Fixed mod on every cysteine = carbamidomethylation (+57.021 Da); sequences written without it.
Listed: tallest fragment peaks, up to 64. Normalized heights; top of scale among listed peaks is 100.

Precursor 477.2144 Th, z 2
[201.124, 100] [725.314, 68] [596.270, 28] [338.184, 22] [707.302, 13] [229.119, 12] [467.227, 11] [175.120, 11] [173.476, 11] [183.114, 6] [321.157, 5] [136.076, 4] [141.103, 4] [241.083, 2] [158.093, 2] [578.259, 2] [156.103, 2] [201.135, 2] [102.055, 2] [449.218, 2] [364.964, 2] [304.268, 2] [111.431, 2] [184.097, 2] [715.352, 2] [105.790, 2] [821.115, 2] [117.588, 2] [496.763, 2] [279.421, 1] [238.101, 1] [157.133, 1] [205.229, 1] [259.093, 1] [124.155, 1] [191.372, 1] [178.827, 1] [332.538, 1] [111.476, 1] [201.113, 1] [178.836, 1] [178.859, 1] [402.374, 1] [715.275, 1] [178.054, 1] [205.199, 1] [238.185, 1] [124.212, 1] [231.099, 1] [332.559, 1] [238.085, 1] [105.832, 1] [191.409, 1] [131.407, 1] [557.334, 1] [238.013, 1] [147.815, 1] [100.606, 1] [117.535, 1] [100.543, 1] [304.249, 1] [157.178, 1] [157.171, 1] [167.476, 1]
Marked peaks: 102.055: immonium E; 136.076: immonium Y; 158.093: y1-NH3; 175.120: y1; 201.124: a2; 229.119: b2; 231.099: int EE-CO; 241.083: int EE-H2O; 259.093: int EE; 321.157: y2-NH3; 338.184: y2; 449.218: y3-H2O; 467.227: y3; 578.259: y4-H2O; 596.270: y4; 707.302: y5-H2O; 725.314: y5
Proposed peptide: DLEEEYR
Estimated confidence: 99%
PTMs: none | Molecular formula: C40H60N10O17 | Precursor mass error: +0.5 ppm | Share of listed intensity explained: 78% | Backbone bonds with an ion: 5 of 6 | Species: Nitratidesulfovibrio vulgaris

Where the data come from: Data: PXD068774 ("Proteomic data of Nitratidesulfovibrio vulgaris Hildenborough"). The sample was prepared from Nitratidesulfovibrio vulgaris str. Hildenborough. Sample details: strain: Hildenborough DSM 644; material: whole cell pellet; treatment: no sulfamethoxazole; dose: 0 µM; medium: hydrogen, acetate, sulfate; time: day 31, late stationary phase; extract: tryptic digest of crude extract. For digestion, trypsin was used. For these measurements the instrument was Orbitrap Fusion and fragmentation was done by HCD.